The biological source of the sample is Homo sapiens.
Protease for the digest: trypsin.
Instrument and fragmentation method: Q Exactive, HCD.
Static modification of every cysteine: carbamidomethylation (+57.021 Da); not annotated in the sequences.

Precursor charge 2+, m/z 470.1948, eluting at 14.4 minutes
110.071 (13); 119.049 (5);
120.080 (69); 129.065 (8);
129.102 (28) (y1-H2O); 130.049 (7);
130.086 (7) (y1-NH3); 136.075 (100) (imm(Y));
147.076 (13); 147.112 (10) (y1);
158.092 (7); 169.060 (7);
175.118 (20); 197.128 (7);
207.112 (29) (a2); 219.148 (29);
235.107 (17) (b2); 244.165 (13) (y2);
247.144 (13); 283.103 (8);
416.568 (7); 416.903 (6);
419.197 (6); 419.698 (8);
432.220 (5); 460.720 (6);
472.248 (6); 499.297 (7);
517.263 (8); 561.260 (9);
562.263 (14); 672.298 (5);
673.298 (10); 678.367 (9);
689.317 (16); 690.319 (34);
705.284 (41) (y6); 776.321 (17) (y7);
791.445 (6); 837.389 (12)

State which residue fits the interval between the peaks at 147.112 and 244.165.
The observed gap, 97.053, agrees with the residue mass of proline (P), 97.053.

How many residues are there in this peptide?
Length: 8 residues.

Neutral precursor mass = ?
With 1.00728 as the proton mass, (m/z − 1.00728) × 2 = 938.375 Da.

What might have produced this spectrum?
1. YAGEDCPK (firm, 98%)

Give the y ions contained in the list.
y1, y2, y6 and y7.

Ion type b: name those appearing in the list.
b2.

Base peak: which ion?
The ion imm(Y) accounts for m/z 136.075: the immonium ion of tyrosine.